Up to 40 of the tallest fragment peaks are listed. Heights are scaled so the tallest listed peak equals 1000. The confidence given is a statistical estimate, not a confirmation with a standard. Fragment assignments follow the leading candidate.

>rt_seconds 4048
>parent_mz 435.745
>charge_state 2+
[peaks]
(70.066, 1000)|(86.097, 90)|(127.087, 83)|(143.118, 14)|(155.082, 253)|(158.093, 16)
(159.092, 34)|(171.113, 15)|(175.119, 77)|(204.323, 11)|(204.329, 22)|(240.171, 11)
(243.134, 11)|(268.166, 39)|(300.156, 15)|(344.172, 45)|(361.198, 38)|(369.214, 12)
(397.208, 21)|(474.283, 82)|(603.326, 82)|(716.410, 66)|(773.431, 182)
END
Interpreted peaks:
175.119 → y1+
361.198 → y2+
474.283 → y3+
603.326 → y4+
716.410 → y5+
773.431 → y6+
155.082 → b2+
268.166 → b3+
397.208 → b4+
158.093 → y1-NH3+
344.172 → y2-NH3+
127.087 → a2+
240.171 → a3+
369.214 → a4+
143.118 → internal GL-CO
171.113 → internal GL
243.134 → internal LE
300.156 → internal GLE
70.066 → imm(P)
86.097 → imm(L/I)
159.092 → imm(W)
ID: PGLEIWR
Match probability: 99%
Elemental formula: C41H63N11O10; Explained intensity: 99%; Cleavages seen: 6 of 6

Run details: enzyme=trypsin. Measurements were performed with Q Exactive as the instrument.